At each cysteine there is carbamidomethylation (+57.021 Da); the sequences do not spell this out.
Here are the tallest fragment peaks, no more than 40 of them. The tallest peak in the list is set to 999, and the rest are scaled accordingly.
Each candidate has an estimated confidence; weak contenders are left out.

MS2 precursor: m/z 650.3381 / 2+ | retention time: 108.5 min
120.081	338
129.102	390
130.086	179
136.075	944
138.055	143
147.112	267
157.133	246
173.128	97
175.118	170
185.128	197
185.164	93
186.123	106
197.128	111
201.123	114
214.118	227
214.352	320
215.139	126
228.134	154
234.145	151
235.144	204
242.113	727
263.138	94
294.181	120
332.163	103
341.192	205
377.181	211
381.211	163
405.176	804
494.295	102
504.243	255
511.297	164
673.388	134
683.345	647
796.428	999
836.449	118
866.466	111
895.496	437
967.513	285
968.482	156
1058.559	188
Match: [+27.9949]-NVYVIGDAVGHK (confidence 0.85)
Mods: formylation on the N-terminus
Chemical formula: C58H90N16O18
Monoisotopic mass: 1298.6619 Da
Explained intensity: 67%
Cleavages seen: 7 of 11
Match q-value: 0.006
Measured neutral mass: 1298.662 Da
Residues the ladder does not order: N1-V2, G6-D7, A8-V9, G10-H11
Interpreted peaks: 129.102 y1-18 | 130.086 y1-17 | 136.075 imm(Y) | 147.112 y1 | 214.118 a2 | 228.134 int AVG | 235.144 int VY-28 | 242.113 b2 | 263.138 int VY | 341.192 y3 | 377.181 a3 | 405.176 b3 | 504.243 b4 | 511.297 y5 | 683.345 y7 | 796.428 y8 | 895.496 y9 | 1058.559 y10

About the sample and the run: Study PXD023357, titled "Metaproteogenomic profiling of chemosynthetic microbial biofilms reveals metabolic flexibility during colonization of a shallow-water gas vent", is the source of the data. Experimental condition: organism: microbial mat metagenome (Epsilon- and Gammaproteobacteria); material: filamentous microbial biofilm; setting: shallow-water marine gas vent, about 3 m depth; extract: total protein, Laemmli buffer and urea, in-gel trypsin digest; method: label-free nanoLC-MS/MS, C18, Q Exactive HF, data-dependent acquisition. Proteins were cut into peptides with trypsin.